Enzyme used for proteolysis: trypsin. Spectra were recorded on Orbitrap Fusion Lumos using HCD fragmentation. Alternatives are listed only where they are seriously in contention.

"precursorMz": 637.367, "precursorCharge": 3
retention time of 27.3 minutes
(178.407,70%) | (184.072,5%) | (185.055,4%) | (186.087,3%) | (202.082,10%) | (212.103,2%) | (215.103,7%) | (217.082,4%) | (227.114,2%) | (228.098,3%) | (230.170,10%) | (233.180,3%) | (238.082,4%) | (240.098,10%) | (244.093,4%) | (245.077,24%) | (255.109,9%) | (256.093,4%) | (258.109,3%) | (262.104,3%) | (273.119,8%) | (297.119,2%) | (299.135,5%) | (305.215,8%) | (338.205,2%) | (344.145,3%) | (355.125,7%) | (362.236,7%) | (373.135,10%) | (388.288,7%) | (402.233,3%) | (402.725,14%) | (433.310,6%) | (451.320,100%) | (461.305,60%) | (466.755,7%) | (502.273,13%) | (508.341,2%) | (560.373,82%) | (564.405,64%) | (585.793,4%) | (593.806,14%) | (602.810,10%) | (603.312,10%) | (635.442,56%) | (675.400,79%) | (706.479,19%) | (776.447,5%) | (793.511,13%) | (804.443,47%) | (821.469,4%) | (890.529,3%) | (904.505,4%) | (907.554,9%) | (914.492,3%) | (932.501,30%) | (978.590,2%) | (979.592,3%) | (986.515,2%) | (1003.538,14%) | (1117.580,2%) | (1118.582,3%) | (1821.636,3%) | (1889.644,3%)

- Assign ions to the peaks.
  451.320: y1; 564.405: y2; 635.442: y3; 706.479: y4; 793.511: y5; 907.554: y6; 978.590: y7; 362.236: b1; 461.305: b2; 560.373: b3; 675.400: b4; 804.443: b5; 932.501: b6; 1003.538: b7; 1117.580: b8; 890.529: y6-NH3; 914.492: b6-H2O; 986.515: b7-NH3; 433.310: a2; 776.447: a5; 904.505: a6; 184.072: int. NS-H2O; 186.087: int. AN; 202.082: int. NS; 215.103: int. VD; 217.082: int. DE-CO; 240.098: int. EQ-H2O; 245.077: int. DE; 255.109: int. ANS-H2O; 258.109: int. EQ; 273.119: int. ANS; 344.145: int. VDE; 355.125: int. DEQ-H2O; 373.135: int. DEQ; 305.215: tag ion; 979.592: y7 iso1; 1118.582: b8 iso1

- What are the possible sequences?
  (tmtpro)-GVVDEQANSAALK(tmtpro)
Estimated probability: 0.99
Runners-up: n/a

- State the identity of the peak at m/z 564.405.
  At m/z 564.405 the ion is y2, which denotes the last 2 residues (LK), charge 1+.

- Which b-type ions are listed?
  b1, b2, b3, b4, b5, b6, b7 and b8.

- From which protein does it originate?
  Protein phosphatase 1 regulatory subunit 21 (PPP1R21, Q6ZMI0), residues 30 to 42.